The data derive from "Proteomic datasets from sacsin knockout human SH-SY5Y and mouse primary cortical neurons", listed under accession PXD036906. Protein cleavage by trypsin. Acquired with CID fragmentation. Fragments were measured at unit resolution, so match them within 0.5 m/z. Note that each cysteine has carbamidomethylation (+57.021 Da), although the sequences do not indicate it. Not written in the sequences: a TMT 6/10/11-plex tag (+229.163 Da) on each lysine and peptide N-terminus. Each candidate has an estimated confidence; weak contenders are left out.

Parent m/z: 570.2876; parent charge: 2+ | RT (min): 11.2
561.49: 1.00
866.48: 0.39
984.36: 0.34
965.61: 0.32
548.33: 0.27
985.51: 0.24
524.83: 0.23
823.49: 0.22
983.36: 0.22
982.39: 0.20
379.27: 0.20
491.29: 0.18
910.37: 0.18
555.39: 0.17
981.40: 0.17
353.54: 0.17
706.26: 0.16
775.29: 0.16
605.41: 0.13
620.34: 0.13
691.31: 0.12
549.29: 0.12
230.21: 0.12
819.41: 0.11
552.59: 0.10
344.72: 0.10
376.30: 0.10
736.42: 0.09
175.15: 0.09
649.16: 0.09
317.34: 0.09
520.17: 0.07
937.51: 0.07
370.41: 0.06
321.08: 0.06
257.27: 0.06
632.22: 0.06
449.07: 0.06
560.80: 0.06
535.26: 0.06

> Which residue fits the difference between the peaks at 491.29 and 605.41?
gap=114.12; residue=asparagine (N); residue mass=114.04

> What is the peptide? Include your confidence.
#1 SSSNTCVR (confident)

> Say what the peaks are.
ion	m/z
y1	175.15
y4	535.26
y6	736.42
y7	823.49
b1	317.34
b3	491.29
b4	605.41
b6	866.48
b7	965.61
y2-NH3	257.27
y5-NH3	632.22
a2	376.30
a7	937.51
precursor-H2O^2	561.49

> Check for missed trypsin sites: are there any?
The peptide contains none.

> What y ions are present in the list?
y1, y4, y6 and y7.

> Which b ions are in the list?
b1, b3, b4, b6 and b7.